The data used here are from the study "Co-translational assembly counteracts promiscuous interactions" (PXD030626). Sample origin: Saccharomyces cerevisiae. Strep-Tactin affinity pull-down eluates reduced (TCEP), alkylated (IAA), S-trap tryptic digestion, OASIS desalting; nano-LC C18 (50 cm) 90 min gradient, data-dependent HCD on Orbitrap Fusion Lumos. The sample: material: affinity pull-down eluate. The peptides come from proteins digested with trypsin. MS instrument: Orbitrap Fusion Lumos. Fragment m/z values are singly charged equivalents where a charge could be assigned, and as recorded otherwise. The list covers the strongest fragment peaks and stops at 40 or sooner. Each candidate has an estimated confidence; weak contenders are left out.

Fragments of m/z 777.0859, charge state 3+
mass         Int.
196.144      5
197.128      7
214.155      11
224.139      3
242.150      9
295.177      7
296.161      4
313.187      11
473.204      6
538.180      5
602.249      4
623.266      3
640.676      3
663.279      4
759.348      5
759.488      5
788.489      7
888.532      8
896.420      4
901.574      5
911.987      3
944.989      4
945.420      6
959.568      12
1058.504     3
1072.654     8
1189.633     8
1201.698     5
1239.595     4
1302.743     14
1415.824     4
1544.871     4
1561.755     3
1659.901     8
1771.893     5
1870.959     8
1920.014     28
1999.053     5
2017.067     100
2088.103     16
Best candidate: QLAPPYDEITELAEFRPLVK
Confidence: 99%
Elemental formula: C108H169N25O32
Monoisotopic mass: 2328.2365 Da
Mass error: -0.3 ppm
Backbone bonds with an ion: 13 of 19
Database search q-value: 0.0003
Organism: Saccharomyces cerevisiae
Order not fixed by the main ion series: Q1-L2, F15-K20
Fragment assignments: [(759.488, "y6+"), (888.532, "y7+"), (959.568, "y8+"), (1072.654, "y9+"), (1201.698, "y10+"), (1302.743, "y11+"), (1415.824, "y12+"), (1544.871, "y13+"), (1659.901, "y14+"), (911.987, "y15++"), (1920.014, "y16+"), (2017.067, "y17+"), (2088.103, "y18+"), (242.150, "b2+"), (313.187, "b3+"), (1999.053, "y17-H2O+"), (224.139, "b2-H2O+"), (295.177, "b3-H2O+"), (296.161, "b3-NH3+"), (896.420, "b8-H2O+"), (1239.595, "b11-H2O+"), (214.155, "a2+"), (473.204, "int(PPYD)"), (602.249, "int(PPYDE)")]